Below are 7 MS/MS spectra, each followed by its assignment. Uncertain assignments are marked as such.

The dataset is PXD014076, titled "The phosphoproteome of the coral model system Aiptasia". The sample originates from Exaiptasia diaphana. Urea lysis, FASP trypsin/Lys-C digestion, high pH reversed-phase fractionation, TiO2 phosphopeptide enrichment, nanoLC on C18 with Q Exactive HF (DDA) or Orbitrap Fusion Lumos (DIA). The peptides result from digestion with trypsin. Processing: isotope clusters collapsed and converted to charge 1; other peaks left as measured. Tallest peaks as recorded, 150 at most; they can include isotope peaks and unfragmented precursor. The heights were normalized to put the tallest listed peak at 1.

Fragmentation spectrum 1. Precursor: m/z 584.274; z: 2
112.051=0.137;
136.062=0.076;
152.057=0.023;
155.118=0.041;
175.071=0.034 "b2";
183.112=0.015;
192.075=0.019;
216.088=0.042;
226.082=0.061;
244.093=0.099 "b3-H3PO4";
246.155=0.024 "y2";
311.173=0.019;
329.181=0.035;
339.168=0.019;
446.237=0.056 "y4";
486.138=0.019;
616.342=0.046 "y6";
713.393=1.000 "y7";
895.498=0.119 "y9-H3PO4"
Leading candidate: SSS[+79.9663]LPGIAEAR - high, 95%
Bond coverage: 5 of 10; Source protein: Ion transport domain-containing protein (A0A913XVP9)

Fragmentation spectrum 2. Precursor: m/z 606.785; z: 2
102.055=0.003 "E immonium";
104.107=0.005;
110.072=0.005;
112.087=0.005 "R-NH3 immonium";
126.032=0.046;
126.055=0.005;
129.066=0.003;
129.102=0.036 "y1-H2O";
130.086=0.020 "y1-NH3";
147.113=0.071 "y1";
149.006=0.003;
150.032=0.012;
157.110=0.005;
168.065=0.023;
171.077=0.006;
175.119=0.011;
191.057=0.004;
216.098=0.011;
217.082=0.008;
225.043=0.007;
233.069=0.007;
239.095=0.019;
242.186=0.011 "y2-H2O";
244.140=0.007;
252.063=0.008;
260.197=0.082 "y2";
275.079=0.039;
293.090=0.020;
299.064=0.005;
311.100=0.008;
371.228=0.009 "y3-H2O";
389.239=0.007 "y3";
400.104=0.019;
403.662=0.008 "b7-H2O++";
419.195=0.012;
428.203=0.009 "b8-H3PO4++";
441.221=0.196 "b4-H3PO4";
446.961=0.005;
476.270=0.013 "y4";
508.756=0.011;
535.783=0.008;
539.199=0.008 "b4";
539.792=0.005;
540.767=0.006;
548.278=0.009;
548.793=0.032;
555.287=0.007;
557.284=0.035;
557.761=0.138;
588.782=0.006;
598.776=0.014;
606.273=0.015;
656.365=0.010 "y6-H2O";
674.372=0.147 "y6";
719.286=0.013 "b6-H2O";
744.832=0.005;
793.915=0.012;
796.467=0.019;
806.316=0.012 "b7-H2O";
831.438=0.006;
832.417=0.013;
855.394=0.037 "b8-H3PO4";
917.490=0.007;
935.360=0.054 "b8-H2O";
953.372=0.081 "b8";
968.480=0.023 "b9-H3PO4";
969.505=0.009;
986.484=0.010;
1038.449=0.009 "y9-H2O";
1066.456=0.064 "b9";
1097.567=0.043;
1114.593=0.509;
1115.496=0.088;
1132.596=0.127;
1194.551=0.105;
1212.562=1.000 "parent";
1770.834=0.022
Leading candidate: RS[+79.9663]NTPTSELK - low, 60%; or RSNT[+79.9663]PTSELK - very low, 25%
These differ only in where the modification sits.
Source protein: Agenet-like domain-containing protein (A0A913Y3G9)

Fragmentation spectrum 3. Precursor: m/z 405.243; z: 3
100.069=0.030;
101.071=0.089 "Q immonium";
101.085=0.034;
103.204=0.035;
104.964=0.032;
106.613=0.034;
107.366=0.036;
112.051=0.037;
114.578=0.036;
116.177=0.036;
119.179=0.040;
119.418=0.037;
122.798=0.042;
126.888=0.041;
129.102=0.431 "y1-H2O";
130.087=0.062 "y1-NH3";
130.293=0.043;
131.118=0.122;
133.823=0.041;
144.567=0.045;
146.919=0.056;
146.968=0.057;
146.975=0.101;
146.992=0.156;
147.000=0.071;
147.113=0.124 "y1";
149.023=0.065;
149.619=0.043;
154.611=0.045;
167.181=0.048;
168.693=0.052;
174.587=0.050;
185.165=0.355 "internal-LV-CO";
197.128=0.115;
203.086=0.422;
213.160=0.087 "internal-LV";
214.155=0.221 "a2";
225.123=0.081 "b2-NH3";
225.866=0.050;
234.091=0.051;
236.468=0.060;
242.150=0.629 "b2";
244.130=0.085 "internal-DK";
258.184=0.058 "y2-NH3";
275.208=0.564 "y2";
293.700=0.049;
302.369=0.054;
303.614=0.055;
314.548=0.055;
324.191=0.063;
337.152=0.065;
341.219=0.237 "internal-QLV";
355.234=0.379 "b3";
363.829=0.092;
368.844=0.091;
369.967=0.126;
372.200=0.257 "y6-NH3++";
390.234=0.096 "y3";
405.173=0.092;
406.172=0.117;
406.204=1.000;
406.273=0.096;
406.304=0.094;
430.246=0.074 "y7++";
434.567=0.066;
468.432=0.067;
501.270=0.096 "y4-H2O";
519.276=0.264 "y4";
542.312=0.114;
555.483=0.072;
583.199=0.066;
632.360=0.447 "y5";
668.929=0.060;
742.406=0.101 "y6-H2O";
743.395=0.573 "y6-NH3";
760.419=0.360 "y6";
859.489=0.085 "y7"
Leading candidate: IQLVQIEDKK - very high, 99%
Bond coverage: 8 of 9; Source protein: Tropomyosin (A0A913X8Z2)

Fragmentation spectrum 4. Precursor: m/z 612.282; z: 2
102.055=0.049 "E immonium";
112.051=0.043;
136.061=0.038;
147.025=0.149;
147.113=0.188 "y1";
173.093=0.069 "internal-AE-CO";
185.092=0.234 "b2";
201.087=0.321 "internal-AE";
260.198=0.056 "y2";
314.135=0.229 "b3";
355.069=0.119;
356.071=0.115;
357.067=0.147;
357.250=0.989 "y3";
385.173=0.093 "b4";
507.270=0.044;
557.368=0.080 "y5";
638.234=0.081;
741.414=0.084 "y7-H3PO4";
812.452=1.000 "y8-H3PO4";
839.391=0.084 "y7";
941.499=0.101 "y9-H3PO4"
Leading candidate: [+42.0106]-AAEAS[+79.9663]DSLPLK - high, 90%; or [+42.0106]-AAEASDS[+79.9663]LPLK - very low, 10%
These differ only in where the modification sits.
Bond coverage: 7 of 10; Source protein: Aminopeptidase (A0A913X853)

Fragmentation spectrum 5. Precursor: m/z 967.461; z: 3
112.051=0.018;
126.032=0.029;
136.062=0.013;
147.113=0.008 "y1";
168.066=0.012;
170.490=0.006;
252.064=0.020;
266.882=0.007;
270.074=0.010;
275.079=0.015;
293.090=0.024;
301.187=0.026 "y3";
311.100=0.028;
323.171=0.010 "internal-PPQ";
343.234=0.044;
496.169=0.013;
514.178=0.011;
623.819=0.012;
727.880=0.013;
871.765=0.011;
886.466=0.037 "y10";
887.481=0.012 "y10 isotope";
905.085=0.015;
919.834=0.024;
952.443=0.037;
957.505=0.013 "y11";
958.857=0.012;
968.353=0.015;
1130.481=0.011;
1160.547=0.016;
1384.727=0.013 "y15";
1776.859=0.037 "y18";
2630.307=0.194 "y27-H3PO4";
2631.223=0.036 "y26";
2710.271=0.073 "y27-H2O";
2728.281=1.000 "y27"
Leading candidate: ATPPQSPTSQEPKS[+79.9663]PTTQAPAATSGTPGK - low, 60%; or ATPPQS[+79.9663]PTSQEPKSPTTQAPAATSGTPGK - very low, 20%
These differ only in where the modification sits.

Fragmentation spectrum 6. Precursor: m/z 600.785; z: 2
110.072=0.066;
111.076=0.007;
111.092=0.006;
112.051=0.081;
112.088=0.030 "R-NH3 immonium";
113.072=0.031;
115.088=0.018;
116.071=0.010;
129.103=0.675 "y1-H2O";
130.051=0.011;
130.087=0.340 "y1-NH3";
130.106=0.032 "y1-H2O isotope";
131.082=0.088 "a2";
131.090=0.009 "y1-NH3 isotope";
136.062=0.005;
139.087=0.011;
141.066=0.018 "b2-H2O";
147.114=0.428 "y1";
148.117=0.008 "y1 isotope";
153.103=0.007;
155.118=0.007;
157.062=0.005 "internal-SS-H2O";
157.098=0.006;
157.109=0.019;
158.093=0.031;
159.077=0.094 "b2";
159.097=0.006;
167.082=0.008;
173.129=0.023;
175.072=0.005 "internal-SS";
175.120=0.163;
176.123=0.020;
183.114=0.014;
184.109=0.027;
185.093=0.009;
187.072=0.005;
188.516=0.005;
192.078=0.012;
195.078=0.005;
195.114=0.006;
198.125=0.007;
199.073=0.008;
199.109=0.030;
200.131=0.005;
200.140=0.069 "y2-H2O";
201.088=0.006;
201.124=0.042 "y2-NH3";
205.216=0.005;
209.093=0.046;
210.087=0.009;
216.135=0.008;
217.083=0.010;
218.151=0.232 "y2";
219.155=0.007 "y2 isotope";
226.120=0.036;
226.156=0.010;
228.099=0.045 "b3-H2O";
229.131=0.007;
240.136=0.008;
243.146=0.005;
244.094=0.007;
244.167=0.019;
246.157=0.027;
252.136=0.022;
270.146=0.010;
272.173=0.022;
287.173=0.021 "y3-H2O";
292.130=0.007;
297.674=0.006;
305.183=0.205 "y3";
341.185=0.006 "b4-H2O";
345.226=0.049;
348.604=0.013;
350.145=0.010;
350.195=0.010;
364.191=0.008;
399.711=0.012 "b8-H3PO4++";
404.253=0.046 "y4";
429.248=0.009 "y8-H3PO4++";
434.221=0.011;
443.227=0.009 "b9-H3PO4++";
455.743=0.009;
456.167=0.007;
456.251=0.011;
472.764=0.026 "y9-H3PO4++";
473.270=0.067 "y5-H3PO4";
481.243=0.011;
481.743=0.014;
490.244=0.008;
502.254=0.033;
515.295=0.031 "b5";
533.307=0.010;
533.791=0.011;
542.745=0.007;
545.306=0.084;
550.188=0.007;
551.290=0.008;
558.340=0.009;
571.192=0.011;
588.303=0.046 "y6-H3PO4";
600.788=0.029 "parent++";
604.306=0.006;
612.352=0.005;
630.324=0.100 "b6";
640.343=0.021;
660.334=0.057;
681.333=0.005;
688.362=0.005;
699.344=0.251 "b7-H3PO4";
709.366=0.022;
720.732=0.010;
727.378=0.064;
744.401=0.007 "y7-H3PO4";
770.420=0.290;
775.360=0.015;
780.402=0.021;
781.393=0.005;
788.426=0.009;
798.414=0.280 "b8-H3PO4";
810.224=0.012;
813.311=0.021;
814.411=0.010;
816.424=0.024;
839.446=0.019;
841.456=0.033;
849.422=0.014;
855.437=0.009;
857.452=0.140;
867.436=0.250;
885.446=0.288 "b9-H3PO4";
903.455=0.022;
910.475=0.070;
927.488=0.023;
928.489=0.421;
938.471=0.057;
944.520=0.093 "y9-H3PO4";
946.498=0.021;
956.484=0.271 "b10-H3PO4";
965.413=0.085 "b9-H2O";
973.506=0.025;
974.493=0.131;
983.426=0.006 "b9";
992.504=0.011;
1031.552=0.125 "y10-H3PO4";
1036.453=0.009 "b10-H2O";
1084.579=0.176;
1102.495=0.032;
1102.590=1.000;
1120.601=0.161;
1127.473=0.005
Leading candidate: ASSLRDS[+79.9663]VSAK - very high, 99%
Bond coverage: 7 of 10; Source protein: 40S ribosomal protein S6 (A0A913XHB6)

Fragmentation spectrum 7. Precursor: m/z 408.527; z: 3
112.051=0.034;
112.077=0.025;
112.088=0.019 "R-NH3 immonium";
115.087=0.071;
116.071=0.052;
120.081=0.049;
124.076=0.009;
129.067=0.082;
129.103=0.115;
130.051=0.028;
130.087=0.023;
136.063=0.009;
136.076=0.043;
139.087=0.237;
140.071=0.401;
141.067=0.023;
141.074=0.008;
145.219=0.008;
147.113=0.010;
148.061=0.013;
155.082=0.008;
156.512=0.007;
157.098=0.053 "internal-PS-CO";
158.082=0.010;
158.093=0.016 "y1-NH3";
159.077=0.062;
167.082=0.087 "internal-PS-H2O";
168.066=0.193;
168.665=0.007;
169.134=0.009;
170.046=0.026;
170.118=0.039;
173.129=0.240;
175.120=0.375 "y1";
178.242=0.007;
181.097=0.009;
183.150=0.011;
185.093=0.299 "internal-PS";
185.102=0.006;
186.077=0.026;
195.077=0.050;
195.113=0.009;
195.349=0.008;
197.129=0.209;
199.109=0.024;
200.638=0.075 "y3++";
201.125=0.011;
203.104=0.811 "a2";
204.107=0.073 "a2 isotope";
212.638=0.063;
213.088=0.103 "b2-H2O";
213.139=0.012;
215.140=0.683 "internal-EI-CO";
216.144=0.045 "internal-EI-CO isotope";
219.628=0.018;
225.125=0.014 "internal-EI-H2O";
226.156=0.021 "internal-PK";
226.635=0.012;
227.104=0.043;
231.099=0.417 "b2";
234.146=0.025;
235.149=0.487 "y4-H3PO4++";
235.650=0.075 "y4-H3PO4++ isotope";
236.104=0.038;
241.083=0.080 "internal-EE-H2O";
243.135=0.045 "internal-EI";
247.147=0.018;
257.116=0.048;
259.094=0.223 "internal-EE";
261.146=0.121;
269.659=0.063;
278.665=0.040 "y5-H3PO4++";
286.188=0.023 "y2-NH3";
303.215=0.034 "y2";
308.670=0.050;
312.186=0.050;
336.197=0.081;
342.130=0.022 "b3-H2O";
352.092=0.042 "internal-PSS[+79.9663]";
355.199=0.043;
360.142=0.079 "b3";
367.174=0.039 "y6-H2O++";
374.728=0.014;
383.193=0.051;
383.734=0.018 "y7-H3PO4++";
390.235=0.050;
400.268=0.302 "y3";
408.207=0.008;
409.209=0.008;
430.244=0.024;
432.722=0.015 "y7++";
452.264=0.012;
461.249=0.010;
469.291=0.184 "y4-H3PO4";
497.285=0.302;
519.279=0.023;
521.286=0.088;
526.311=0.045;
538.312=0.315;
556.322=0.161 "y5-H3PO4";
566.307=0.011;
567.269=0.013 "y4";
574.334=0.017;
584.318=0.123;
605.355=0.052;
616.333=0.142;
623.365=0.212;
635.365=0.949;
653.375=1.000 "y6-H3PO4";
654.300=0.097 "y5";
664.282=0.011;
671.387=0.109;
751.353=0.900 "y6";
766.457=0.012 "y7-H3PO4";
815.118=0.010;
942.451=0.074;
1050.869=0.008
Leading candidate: TEEIPSS[+79.9663]PKR - very high, 99%
Bond coverage: 8 of 9; Source protein: Symplekin (A0A913WNZ0)